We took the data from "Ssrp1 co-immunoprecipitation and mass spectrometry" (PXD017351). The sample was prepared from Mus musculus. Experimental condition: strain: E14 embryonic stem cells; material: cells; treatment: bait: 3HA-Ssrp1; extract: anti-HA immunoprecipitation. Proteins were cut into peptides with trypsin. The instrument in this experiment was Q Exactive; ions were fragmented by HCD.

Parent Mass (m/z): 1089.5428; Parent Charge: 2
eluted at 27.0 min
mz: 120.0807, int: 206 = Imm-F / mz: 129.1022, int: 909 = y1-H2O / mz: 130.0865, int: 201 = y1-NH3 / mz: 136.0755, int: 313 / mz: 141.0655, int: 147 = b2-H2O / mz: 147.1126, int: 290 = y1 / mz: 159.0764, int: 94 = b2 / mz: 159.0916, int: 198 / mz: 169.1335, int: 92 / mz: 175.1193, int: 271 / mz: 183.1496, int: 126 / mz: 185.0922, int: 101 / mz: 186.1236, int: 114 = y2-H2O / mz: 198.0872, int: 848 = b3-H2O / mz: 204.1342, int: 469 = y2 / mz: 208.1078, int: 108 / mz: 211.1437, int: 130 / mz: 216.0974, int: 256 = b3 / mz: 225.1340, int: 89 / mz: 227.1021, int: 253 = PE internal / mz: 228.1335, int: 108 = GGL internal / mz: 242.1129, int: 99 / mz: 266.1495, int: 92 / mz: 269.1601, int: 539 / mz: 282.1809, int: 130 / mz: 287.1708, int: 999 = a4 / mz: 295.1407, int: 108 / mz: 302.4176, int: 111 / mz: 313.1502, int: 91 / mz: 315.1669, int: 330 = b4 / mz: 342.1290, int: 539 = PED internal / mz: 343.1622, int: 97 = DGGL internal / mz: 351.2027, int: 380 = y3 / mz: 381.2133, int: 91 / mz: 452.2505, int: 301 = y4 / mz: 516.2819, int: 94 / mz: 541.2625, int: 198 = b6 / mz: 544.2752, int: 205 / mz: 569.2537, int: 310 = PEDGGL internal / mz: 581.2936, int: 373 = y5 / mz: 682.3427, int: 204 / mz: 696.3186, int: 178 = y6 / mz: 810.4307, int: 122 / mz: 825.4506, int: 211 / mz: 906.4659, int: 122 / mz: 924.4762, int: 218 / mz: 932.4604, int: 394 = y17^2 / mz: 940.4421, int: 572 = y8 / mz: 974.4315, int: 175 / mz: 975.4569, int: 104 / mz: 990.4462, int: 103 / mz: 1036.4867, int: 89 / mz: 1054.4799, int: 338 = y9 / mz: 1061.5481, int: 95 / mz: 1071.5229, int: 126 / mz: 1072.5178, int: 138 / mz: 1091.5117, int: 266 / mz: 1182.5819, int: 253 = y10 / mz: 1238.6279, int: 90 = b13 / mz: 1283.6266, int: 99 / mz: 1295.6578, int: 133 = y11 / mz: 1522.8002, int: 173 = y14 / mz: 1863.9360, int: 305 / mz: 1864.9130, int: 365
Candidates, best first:
#1 GTGVPEDGGLIKNPFDETFGK	0.99
Mods: none; Molecular formula: C97H148N24O33; Theoretical neutral mass: 2177.0641 Da; Bonds covered: 15 of 20; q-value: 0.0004; Precursor neutral mass: 2177.071 Da; Order not fixed by the main ion series: G1-T2, P5-E6, G8-L10, P14-F15